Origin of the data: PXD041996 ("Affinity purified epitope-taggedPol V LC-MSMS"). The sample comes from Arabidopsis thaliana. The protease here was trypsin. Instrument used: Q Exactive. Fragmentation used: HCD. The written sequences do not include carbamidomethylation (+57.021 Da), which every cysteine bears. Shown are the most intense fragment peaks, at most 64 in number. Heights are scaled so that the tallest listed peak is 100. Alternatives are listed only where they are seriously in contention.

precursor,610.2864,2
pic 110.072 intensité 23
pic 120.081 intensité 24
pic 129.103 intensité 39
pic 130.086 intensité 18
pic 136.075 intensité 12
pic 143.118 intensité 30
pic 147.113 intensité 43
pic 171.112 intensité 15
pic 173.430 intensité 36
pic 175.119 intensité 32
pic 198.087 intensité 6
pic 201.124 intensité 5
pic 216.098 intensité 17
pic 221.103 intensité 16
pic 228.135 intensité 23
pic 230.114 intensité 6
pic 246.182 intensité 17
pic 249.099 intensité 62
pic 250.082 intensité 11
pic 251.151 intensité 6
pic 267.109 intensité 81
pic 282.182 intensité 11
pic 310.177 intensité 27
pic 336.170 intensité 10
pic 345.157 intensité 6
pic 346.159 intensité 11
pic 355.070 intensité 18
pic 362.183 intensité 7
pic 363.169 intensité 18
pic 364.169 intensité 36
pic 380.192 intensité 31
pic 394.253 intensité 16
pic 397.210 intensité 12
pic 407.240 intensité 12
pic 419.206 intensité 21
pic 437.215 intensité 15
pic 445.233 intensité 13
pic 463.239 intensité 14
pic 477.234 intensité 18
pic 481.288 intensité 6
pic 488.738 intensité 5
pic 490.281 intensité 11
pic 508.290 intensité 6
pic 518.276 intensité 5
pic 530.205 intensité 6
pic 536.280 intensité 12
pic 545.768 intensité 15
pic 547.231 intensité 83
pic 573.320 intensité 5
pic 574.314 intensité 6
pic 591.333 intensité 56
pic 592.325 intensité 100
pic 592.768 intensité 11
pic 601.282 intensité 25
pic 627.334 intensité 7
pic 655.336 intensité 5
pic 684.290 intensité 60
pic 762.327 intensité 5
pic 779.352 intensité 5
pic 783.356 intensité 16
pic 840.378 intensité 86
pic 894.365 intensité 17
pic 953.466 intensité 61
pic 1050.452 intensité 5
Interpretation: EHLGVHPCDR
Confidence: 99%
Modifications: only the fixed ones
Precursor error: +1.5 ppm
Matched intensity: 51%
Bonds covered: 7 of 9
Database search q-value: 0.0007
Measured neutral mass: 1218.558 Da
Peak annotations: 110.072 Imm-H, 143.118 int. LG-CO, 171.112 int. LG, 175.119 y1, 249.099 b2-H2O, 251.151 int. HL, 267.109 b2, 362.183 b3-H2O, 380.192 b3, 407.240 int. HLGV, 419.206 b4-H2O, 437.215 b4, 477.234 y8++, 508.290 a5, 518.276 b5-H2O, 530.205 y4-NH3, 536.280 b5, 545.768 y9++, 547.231 y4, 601.282 p-H2O++, 655.336 b6-H2O, 684.290 y5, 783.356 y6, 840.378 y7, 953.466 y8